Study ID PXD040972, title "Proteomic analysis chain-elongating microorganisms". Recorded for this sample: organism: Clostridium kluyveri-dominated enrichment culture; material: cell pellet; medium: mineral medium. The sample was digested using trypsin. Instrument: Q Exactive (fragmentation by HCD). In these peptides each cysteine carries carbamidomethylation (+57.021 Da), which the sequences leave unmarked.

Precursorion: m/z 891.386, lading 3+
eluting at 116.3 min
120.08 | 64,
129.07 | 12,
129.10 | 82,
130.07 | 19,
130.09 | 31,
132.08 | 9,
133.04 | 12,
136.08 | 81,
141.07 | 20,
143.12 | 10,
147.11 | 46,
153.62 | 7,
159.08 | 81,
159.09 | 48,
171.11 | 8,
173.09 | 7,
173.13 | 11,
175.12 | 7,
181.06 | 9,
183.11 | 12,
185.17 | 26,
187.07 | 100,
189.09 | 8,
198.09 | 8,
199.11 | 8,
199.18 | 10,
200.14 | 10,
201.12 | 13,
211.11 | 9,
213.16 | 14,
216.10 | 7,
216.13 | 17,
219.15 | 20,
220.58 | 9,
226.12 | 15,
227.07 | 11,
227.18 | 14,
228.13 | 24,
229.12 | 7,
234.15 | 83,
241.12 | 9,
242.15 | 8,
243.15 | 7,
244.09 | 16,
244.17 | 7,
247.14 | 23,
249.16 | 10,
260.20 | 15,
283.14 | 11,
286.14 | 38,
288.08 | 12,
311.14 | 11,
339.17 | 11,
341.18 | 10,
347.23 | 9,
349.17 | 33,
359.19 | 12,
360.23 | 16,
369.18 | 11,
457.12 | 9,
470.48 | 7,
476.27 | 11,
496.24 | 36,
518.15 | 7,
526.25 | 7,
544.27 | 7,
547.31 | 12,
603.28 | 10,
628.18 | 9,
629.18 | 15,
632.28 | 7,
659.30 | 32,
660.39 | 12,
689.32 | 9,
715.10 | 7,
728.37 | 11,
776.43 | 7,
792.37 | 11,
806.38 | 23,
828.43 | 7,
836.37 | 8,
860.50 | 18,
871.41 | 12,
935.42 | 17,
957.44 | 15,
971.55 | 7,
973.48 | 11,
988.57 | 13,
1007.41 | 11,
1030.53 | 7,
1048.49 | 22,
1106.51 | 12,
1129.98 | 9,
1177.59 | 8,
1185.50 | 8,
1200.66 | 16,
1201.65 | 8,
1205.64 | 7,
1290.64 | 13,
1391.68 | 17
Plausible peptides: {"DAVQDDDGDYWTNKLEFYFDSK selected as M+1": 0.35}
Precursor neutral mass: 2671.136 Da (M+1 peak)
Assigned peaks: 147.11 -> y1, 234.15 -> y2, 349.17 -> y3, 496.24 -> y4, 659.30 -> y5, 806.38 -> y6, 935.42 -> y7, 1048.49 -> y8, 1290.64 -> y10, 1391.68 -> y11, 187.07 -> b2, 286.14 -> b3, 129.10 -> y1-H2O, 130.09 -> y1-NH3, 216.13 -> y2-H2O, 159.08 -> a2, 143.12 -> internal AV-CO, 171.11 -> internal AV, 198.09 -> internal TN-H2O, 200.14 -> internal VQ-CO, 216.10 -> internal TN, 228.13 -> internal VQ, 243.15 -> internal NK, 244.09 -> internal QD, 283.14 -> internal FY-CO, 288.08 -> internal DDG, 311.14 -> internal FY, 120.08 -> Imm-F, 136.08 -> Imm-Y, 159.09 -> Imm-W